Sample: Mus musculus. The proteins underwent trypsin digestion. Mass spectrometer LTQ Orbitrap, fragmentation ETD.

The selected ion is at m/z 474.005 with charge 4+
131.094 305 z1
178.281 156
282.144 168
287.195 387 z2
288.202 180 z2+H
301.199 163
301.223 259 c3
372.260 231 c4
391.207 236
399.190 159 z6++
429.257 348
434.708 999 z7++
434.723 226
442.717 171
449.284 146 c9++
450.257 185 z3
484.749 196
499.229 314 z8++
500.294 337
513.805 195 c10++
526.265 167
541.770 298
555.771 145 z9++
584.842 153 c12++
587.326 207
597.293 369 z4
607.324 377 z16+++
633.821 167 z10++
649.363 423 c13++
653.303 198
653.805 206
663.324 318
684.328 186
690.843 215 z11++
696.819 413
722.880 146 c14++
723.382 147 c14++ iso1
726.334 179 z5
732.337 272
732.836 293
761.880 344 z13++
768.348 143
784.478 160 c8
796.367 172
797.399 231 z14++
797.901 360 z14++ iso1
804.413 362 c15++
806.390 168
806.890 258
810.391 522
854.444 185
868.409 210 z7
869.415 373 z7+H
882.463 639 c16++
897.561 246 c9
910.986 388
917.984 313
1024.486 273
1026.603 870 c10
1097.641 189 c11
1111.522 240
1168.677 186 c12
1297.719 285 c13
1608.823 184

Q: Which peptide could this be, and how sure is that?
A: GILAAANRLEAAEM[+15.9949]YRK
Estimated confidence: very high, 99%
Other possibilities: n/a

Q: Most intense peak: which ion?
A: Peak at m/z 434.708, assigned z7++: the last 7 residues (AAEMYRK), charge 2+.